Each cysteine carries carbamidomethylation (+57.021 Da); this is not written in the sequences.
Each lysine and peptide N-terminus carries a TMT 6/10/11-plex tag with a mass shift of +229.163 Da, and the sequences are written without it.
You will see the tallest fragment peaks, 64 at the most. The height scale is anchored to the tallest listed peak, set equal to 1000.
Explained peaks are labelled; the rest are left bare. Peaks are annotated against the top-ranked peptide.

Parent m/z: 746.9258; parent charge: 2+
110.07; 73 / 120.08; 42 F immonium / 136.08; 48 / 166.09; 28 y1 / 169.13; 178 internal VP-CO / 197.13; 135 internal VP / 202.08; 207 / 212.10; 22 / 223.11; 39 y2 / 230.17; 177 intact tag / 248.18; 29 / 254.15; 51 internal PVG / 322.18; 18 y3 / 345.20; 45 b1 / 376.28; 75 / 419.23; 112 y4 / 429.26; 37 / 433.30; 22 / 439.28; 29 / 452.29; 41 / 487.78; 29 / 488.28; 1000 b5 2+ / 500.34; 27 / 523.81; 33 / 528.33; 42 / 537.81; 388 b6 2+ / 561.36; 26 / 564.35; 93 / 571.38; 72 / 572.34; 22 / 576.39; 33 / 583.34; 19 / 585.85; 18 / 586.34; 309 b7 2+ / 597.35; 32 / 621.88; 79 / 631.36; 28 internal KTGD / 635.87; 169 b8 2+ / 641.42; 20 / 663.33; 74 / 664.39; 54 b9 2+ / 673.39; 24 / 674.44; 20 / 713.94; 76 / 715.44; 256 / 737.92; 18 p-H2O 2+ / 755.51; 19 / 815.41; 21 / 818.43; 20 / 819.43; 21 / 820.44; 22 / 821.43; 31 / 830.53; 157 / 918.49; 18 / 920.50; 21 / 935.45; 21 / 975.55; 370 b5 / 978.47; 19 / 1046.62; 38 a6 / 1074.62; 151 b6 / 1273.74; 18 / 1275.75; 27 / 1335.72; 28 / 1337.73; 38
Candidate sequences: {"DKTGDVPVGF": 0.99}
Modifications: only the fixed ones; Formula: C62[13C]8H111N13[15N]2O20; Monoisotopic mass: 1491.8339 Da; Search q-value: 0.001; Precursor neutral mass: 1491.837 Da; Cleavage: one end was not made by the enzyme

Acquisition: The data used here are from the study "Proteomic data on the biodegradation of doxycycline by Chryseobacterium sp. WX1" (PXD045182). The sample was sourced from Chryseobacterium sp. P567. Recorded for this sample: strain: WX1; material: cells; time: 24 h; medium: doxycycline degradation medium. Digestion enzyme: trypsin. MS instrument: Orbitrap Exploris 480 | fragmentation: HCD.